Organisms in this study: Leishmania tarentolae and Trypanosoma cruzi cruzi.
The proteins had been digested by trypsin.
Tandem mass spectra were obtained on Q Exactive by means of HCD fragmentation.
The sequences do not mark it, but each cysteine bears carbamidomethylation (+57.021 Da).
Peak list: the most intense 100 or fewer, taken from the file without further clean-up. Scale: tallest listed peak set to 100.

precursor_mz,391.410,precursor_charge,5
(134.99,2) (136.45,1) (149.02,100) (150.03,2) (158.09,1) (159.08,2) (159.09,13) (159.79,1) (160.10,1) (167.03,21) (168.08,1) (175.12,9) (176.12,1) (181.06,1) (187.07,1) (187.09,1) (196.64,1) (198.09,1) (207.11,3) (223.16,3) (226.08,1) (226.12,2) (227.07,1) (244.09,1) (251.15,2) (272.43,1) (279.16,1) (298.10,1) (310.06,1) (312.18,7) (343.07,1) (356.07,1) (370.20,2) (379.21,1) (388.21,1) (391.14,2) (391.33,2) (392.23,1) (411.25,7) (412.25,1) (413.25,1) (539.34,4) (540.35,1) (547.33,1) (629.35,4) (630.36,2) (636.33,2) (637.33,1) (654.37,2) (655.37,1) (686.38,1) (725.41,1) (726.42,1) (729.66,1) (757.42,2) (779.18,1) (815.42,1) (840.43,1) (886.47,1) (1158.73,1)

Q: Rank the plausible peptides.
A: HIHLGAWAVQDADKVHR
Conf.: 99%

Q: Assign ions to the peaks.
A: 159.09 is imm. W; 175.12 is y1; 411.25 is y3; 312.18 is y2; 629.35 is b6; 539.34 is y4; 223.16 is a2; 654.37 is y5; 370.20 is b3-H2O; 251.15 is b2; 725.41 is y6; 655.37 is y5 isotope; 160.10 is imm. W isotope; 388.21 is b3; 815.42 is b7; 886.47 is b8; 726.42 is y6 isotope; 412.25 is y3 isotope; 158.09 is y1-NH3; 176.12 is y1 isotope; 379.21 is internal HLGA; 840.43 is y7

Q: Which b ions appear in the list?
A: b2, b3, b6, b7 and b8.